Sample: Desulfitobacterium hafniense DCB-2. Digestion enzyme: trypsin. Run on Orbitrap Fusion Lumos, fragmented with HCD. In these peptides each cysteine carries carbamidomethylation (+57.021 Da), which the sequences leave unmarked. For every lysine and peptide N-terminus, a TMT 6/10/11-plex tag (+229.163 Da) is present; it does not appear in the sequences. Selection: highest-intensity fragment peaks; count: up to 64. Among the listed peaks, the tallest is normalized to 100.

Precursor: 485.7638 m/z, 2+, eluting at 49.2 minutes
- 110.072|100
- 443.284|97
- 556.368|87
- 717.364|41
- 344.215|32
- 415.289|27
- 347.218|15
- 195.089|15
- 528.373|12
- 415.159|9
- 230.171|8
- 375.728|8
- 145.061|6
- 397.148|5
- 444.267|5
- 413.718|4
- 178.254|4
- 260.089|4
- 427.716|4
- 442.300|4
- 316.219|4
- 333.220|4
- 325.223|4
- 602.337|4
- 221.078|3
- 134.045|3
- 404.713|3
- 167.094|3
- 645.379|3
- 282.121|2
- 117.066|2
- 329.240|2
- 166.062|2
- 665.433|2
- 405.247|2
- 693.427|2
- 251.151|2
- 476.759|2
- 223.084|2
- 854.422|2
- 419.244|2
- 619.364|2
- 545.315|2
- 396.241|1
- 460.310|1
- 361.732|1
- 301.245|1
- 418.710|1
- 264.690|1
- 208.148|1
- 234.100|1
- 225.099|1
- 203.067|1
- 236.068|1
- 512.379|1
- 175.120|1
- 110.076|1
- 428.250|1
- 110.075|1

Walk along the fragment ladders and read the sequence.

Precursor m/z = 485.7638, charge = 2+, neutral mass = 969.513 Da.

y series, read from the C-terminus, beginning at water plus a proton (19.018):
y1 134.045: +115.027 = D
y2 221.078: +87.033 = S
y4 415.159: +194.081 = perhaps G + H (order unknown)
Difference between MH+ and the last y ion: 555.36 = a gap, left open

b ions: N-terminus first, starting mass one proton (1.007):
b1 344.215: +343.208 = N with the terminal +229.16
b2 443.284: +99.069 = V
b3 556.368: +113.084 = L/I
b4 693.427: +137.059 = H
Last b ion to MH+ minus water: 259.08 = perhaps C(+57.02) + V, or M + Q (order unknown)

Across the two ladders, b 693.427 to the complement of y 221.078: 57.02 = G

So the match is NVIHGSD, and its mass works out to 969.508 Da. The mass differences alone cannot distinguish L from I.

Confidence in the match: good
Fragment ions: 110.072 = imm(H) | 443.284 = b2 | 556.368 = b3 | 344.215 = b1 | 415.289 = a2 | 347.218 = b4^2 | 195.089 = internal HG | 528.373 = a3 | 415.159 = y4 | 230.171 = whole tag | 375.728 = b5^2 | 145.061 = internal GS | 397.148 = y4-18 | 260.089 = y3-18 | 316.219 = a1 | 221.078 = y2 | 134.045 = y1 | 167.094 = internal HG-28 | 282.121 = internal HGS | 117.066 = internal GS-28 | 665.433 = a4 | 693.427 = b4 | 251.151 = internal IH | 476.759 = parent-18^2 | 419.244 = b6^2 | 203.067 = y2-18